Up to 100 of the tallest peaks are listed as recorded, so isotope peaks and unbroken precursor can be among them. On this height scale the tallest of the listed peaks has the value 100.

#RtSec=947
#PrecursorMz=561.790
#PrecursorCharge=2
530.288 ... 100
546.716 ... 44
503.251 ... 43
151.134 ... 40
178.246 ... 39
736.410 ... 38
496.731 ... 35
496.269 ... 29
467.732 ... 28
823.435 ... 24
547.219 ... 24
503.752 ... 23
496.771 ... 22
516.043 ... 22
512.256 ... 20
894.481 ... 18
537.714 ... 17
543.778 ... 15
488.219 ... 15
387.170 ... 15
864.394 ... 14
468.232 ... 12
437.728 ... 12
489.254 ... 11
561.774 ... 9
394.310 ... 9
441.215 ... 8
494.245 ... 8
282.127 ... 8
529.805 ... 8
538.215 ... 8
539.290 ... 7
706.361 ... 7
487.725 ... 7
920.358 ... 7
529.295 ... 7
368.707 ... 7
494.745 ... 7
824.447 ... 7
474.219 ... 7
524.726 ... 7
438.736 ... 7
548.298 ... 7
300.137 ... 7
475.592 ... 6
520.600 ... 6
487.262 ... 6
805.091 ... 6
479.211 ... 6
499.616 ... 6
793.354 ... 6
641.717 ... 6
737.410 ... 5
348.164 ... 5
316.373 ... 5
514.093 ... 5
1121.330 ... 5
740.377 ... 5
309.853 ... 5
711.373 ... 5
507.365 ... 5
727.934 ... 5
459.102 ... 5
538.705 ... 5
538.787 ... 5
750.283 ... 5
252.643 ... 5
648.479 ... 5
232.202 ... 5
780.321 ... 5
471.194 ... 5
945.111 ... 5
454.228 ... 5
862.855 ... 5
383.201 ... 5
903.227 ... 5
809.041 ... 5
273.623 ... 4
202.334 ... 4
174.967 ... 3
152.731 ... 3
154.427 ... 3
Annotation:
383.201: y_4
736.410: y_7
368.707: y_7++
823.435: y_8
894.481: y_9
496.269: y_10++
300.137: b_3
387.170: b_4
740.377: b_7
467.732: b_9++
503.251: b_10++
487.262: y_10-H2O++
282.127: b_3-H2O
494.245: b_10-H2O++
548.298: int. PQKGH
468.232: b_9++ isotope
494.745: b_10-H2O++ isotope
496.771: y_10++ isotope
503.752: b_10++ isotope
737.410: y_7 isotope
Proposed peptide: MPASPQKGHAV - 99%
Mods: none; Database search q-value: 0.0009; Protein: Dynamin-1-like protein (DNM1L, O00429); Location: 613-623; Species: Homo sapiens; Neutral mass: 1121.565 Da; Residues whose order the peaks leave open: P5-K7, G8-H9

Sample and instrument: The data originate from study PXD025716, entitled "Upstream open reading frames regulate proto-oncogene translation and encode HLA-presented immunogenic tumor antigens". The sample material stems from Homo sapiens. Sample conditions: material: CD34-enriched hematopoietic progenitor cells from mobilized blood; clinical group: benign (no hematological malignancy); extract: HLA class I peptides (W6/32 immunoaffinity); method: nano-LC-MS/MS, Orbitrap Fusion Lumos, CID, positive. Keep in mind that nobody digested this sample with a protease before measuring it. Fragmentation used: CID.